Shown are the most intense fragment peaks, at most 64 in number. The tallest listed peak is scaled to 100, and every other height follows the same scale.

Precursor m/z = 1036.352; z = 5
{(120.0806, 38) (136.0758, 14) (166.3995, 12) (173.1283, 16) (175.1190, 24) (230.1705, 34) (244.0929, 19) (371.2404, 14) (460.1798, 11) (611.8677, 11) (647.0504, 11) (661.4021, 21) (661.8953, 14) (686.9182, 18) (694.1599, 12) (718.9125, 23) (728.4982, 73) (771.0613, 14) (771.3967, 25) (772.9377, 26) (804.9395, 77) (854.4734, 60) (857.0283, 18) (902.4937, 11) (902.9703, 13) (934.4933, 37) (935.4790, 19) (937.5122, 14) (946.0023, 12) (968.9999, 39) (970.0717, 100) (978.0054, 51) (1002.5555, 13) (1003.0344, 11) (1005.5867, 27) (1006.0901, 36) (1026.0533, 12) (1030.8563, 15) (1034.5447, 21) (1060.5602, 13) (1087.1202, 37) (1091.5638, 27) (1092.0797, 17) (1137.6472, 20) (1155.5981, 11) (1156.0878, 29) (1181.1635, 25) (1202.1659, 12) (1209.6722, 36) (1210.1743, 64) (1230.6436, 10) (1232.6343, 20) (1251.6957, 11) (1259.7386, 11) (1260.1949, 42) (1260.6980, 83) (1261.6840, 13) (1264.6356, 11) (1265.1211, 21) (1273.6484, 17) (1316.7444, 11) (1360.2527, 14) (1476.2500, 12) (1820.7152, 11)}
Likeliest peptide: [TMT6plex]-M[Oxidation]FIIDK[TMT6plex]VDGDVC[Carbamidomethyl]SLNEFSITGSTYAPEGEVLK[TMT6plex]NDK[TMT6plex]PVR with an M+1 precursor
Estimated confidence: 80%
Other possibilities: [TMT6plex]-M[Oxidation]FIIDK[TMT6plex]VDGDVC[Carbamidomethyl]SLN[Deamidated]EFSITGSTYAPEGEVLK[TMT6plex]NDK[TMT6plex]PVR (prob. 10%); anything else (prob. 10%)
Protein: Sarcoplasmic/endoplasmic reticulum calcium ATPase 1 (Atp2a1, Q8R429)
Location: 366-403
Measured neutral mass: 5176.724 Da (M+1 peak)
Labelled peaks for the leading candidate:
y(1)	175.1190
y(3)	371.2404
y(4)	728.4982
y(11)++	857.0283
y(13)++	970.0717
y(13)+++	647.0504
y(14)++	1005.5867
y(15)++	1087.1202
y(16)++	1137.6472
y(17)++	1181.1635
y(18)++	1209.6722
y(19)++	1260.1949
y(20)++	1316.7444
y(21)++	1360.2527
b(6)++	611.8677
b(7)++	661.4021
b(8)++	718.9125
b(10)++	804.9395
b(11)++	854.4734
b(12)++	934.4933
b(13)++	978.0054
b(14)++	1034.5447
b(15)++	1091.5638
b(16)++	1156.0878
b(13)-H2O++	968.9999
b(18)-NH3++	1264.6356
NE internal	244.0929
immonium F	120.0806
immonium Y	136.0758
cleaved tag	230.1705
b(7)++ isotope	661.8953
y(14)++ isotope	1006.0901
b(15)++ isotope	1092.0797
y(18)++ isotope	1210.1743
y(19)++ isotope	1260.6980
b(18)-NH3++ isotope	1265.1211

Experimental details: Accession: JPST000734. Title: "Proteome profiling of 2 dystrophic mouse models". Source species: Mus musculus. Recorded for this sample: strain: C57BL/6 background; material: tibialis anterior muscle; health: mixed: healthy and Duchenne muscular dystrophy models; time: 16 weeks of age; multiplexed genotypes: wild type, mdx, mdx52 (3 mice each). The protein sample was treated with trypsin for digestion. MS instrument: Q Exactive | fragmentation: HCD.